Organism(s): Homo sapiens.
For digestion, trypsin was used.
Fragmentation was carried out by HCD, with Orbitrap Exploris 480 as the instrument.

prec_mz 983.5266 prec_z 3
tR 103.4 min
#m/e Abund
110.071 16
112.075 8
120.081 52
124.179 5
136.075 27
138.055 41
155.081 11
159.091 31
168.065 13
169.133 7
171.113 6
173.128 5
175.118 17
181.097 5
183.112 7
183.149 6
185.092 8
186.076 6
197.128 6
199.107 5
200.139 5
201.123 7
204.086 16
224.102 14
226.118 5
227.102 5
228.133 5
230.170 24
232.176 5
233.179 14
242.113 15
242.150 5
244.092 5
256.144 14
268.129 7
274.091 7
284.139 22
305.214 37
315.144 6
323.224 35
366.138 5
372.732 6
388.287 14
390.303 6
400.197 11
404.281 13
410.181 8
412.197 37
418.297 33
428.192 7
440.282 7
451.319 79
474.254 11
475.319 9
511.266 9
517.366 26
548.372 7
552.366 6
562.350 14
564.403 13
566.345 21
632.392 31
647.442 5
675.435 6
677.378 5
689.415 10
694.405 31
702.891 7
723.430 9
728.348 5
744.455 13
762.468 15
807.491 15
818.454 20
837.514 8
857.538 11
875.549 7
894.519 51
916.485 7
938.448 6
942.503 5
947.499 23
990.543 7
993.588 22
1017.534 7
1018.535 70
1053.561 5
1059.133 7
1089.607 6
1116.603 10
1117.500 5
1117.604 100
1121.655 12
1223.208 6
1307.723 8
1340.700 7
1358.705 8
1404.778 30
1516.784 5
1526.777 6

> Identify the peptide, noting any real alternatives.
{"[TMTpro]-IVN[Deamidated]GEEAVPGSWPWQVSLQDK[TMTpro]": "99%"}

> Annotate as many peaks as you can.
- 451.319: y1
- 566.345: y2
- 694.405: y3
- 807.491: y4
- 894.519: y5
- 993.588: y6
- 1121.655: y7
- 1307.723: y8
- 1404.778: y9
- 702.891: y9^2+
- 916.485: y13^2+
- 418.297: b1
- 517.366: b2
- 632.392: b3
- 689.415: b4
- 818.454: b5
- 947.499: b6
- 1018.535: b7
- 1117.604: b8
- 1358.705: b11
- 677.378: y3-NH3
- 1340.700: b11-H2O
- 1526.777: b12-H2O
- 390.303: a1
- 990.543: a7
- 1089.607: a8
- 155.081: PG internal
- 169.133: VP-CO internal
- 171.113: AV internal
- 173.128: SL-CO internal
- 183.112: SL-H2O internal
- 197.128: VP internal
- 200.139: QV-CO internal
- 201.123: SL internal
- 224.102: PGS-H2O internal
- 228.133: QV internal
- 242.113: PGS internal
- 242.150: LQ internal
- 244.092: QD internal
- 256.144: WP-CO internal
- 284.139: WP internal
- 315.144: WQ internal
- 412.197: PWQ internal
- 428.192: PGSW internal
- 511.266: PWQV internal
- 159.091: immonium W
- 305.214: cleaved tag

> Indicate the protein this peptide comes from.
Chymotrypsinogen A (P00766, Bos taurus), residues 16 to 36.

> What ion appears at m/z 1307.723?
The ion at m/z 1307.723 is y8, corresponding to the last 8 residues (WQVSLQDK), charge 1+.

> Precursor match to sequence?
From the calculated m/z, 983.5265, an error of +0.1 ppm follows.

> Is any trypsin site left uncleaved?
None present.